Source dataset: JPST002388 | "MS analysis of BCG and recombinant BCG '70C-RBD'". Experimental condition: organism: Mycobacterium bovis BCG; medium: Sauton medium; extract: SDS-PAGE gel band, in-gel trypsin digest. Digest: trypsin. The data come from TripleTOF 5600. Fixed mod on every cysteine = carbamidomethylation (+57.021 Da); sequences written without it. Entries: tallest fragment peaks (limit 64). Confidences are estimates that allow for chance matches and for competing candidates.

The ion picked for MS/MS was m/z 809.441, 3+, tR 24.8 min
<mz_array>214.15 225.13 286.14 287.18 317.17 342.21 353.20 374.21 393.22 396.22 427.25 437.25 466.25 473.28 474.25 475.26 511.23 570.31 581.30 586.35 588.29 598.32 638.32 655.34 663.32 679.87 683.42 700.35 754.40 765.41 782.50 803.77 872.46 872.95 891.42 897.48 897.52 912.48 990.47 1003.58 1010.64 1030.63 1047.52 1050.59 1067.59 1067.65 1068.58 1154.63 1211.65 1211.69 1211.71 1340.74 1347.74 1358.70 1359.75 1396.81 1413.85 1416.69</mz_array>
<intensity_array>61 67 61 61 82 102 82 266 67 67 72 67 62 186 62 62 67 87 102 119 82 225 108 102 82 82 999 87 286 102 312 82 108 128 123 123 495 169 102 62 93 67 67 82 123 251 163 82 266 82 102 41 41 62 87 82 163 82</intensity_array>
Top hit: QLQEVGVGTGVFGSGLDVPIVAAGR
Confidence: firm, 99%
Could also be: none
Formula: C107H176N30O34 | Share of listed intensity explained: 63% | Observed mass: 2425.301 Da | Order not fixed by the main ion series: Q1-V5, G8-T9, G10-V11, A22-R25
Interpreted peaks:
- 214.15: a2
- 225.13: b2-NH3
- 286.14: y3-NH3
- 342.21: y7++
- 374.21: y4
- 473.28: y5
- 581.30: b5-NH3
- 586.35: y6
- 598.32: b5
- 638.32: b6-NH3
- 655.34: b6
- 679.87: y14++
- 683.42: y7
- 754.40: b7
- 782.50: y8
- 803.77: parent-NH3+++
- 897.52: y9
- 912.48: b9
- 1010.64: y10
- 1050.59: b11-H2O
- 1067.65: y11
- 1068.58: b11
- 1154.63: y12
- 1211.69: y13
- 1340.74: y14-H2O
- 1358.70: y14
- 1416.69: b15